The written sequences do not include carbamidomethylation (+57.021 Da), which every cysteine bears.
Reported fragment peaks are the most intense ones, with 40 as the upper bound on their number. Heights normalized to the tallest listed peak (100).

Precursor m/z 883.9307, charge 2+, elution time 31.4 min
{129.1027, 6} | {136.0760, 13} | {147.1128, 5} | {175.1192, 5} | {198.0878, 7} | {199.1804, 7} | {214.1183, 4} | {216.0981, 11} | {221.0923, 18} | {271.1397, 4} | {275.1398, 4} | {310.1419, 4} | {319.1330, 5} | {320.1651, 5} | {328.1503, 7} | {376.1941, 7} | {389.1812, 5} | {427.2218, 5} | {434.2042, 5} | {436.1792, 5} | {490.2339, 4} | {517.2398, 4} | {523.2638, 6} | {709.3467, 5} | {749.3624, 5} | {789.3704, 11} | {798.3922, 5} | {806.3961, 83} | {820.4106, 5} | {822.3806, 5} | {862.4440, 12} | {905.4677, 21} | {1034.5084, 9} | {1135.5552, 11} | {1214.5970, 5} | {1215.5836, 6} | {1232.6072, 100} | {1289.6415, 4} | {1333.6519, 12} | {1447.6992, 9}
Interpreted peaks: y1 +R (175.1192), y3 +NS (376.1941), y4 +F (523.2638), y5 +W (709.3467), y6 +P (806.3961), y7 +V (905.4677), y8 +E (1034.5084), y9 +T (1135.5552), y10 +P (1232.6072), y11 +T (1333.6519), y12 +N (1447.6992), b2 +YG (221.0923), b3 +V (320.1651), b4 +N (434.2042), y6-17 (789.3704), y10-18 (1214.5970), y10-17 (1215.5836), b5-18 (517.2398), int(NT-18) (198.0878), int(VN) (214.1183), int(NT) (216.0981), int(GVN) (271.1397), int(PTE-18) (310.1419), int(PTE) (328.1503), int(PTEV) (427.2218), immonium Y (136.0760)
Peptide candidates:
* YGVNTPTEVPWFNSR (firm)
Modified residues: none | Precursor mass error: +2.5 ppm | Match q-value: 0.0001 | Species: Saccharomyces cerevisiae | Measured neutral mass: 1765.847 Da | Residues whose order the peaks leave open: Y1-G2, N13-S14

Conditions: Sample source (organism): Saccharomyces cerevisiae. Recorded for this sample: strain: BY4741; material: anti-HA immunoprecipitate of cell lysate; genotype: rub1 deletion expressing HA-tagged yeast Rub1; treatment: anti-HA immunoprecipitation; medium: YPD; extract: in-gel tryptic digest. The digestion used trypsin. Mass spectrometer Q Exactive HF, fragmentation HCD.